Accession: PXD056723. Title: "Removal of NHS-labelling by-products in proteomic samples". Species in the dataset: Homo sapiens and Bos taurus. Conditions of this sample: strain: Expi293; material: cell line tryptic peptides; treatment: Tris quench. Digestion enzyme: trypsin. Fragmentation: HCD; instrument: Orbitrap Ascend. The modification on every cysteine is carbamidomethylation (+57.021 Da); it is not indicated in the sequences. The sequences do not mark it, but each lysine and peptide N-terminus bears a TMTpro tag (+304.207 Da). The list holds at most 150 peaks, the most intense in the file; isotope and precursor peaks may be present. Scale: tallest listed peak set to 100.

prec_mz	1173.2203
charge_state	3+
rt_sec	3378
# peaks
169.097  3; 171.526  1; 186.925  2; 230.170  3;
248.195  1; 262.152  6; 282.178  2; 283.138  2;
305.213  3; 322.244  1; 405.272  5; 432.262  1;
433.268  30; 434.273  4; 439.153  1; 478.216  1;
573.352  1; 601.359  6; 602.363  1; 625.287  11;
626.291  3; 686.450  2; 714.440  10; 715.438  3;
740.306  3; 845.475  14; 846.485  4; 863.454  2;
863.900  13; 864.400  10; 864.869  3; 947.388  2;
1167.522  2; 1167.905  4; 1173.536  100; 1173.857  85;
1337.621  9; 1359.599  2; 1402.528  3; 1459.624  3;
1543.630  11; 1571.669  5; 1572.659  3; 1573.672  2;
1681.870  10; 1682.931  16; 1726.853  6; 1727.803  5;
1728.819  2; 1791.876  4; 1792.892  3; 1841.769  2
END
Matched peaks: 262.152 y2 | 478.216 y4 | 625.287 y5 | 740.306 y6 | 863.900 y12++ | 433.268 b1 | 601.359 b3 | 714.440 b4 | 845.475 b5 | 1791.876 b14 | 405.272 a1 | 573.352 a3 | 686.450 a4 | 169.097 internal PA | 282.178 internal PAI | 283.138 internal PGQ | 305.213 whole tag | 434.273 b1 isotope | 602.363 b3 isotope | 626.291 y5 isotope | 715.438 b4 isotope | 846.485 b5 isotope | 864.400 y12++ isotope | 1792.892 b14 isotope
Sequences that fit:
1. QPAIMPGQSYGLEDGSCSYKDFSESR: 0.90
Modified residues: only the fixed ones
Calculated monoisotopic mass: 3516.6787 Da
Error: -11.2 ppm
Explained intensity: 34%
Bonds covered: 9 of 25
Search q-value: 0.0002
Stretches of unproven order: P2-A3, P6-D14, G15-K20, S23-E24, S25-R26